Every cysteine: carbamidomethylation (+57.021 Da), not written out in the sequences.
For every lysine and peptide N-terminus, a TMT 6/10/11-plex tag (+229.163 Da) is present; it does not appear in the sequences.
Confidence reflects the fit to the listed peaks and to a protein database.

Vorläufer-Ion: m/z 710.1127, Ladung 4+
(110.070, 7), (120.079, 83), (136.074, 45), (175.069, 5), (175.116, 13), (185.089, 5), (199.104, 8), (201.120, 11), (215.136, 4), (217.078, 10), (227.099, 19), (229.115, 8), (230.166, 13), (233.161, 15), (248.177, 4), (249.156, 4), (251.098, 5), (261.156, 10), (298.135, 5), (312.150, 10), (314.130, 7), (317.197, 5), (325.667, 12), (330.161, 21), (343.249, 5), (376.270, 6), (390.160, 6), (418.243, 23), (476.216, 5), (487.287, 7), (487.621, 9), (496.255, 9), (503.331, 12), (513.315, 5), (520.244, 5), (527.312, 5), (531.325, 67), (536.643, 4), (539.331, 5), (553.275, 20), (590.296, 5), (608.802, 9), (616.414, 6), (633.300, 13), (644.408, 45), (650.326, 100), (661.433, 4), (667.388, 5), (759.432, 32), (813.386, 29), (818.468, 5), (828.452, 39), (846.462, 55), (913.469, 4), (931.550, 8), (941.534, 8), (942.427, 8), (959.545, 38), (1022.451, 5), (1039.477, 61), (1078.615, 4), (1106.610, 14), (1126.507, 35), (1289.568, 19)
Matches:
1. STLIN[Deamidated]SLFLTDLYSPEYPGPSHR (secure, 99%)
Precursor error: -9.5 ppm | Explained intensity: 92% | Backbone bonds with an ion: 17 of 22 | Protein: Septin-7 (Septin7, O55131) | Protein's organism: Mus musculus | Precursor neutral mass: 2836.422 Da
Ion assignments:
m/z 110.070: immonium H
m/z 120.079: immonium F
m/z 136.074: immonium Y
m/z 175.116: y1
m/z 185.089: int(SP)
m/z 199.104: int(PE-CO)
m/z 201.120: int(SL)
m/z 215.136: int(TL)
m/z 217.078: int(TD)
m/z 227.099: int(PE)
m/z 229.115: int(IN[Deamidated])
m/z 230.166: cleaved tag
m/z 233.161: int(LF-CO)
m/z 251.098: int(YS)
m/z 261.156: int(LF)
m/z 312.150: int(LTD-H2O)
m/z 314.130: int(SPE)
m/z 317.197: b1
m/z 325.667: y6++
m/z 330.161: int(LTD)
m/z 390.160: int(PEY)
m/z 418.243: b2
m/z 476.216: int(PGPSH)
m/z 496.255: y4
m/z 503.331: a3
m/z 513.315: b3-H2O
m/z 520.244: y9++
m/z 531.325: b3
m/z 553.275: y5
m/z 616.414: a4
m/z 633.300: y6-NH3
m/z 644.408: b4
m/z 650.326: y6
m/z 759.432: b5
m/z 813.386: y7
m/z 818.468: a6
m/z 828.452: b6-H2O
m/z 846.462: b6
m/z 931.550: a7
m/z 941.534: b7-H2O
m/z 942.427: y8
m/z 959.545: b7
m/z 1022.451: y9-NH3
m/z 1039.477: y9
m/z 1078.615: a8
m/z 1106.610: b8
m/z 1126.507: y10
m/z 1289.568: y11

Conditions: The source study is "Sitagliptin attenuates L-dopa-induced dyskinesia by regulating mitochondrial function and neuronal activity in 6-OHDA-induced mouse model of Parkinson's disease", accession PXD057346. Sample organism: Mus musculus. The sample: run type: fraction series; material: striatum; mixed conditions: vehicle + L-dopa and sitagliptin + L-dopa; fraction: fraction 07. The sample was digested using trypsin. MS2 spectra: HCD, acquired on Orbitrap Exploris 240.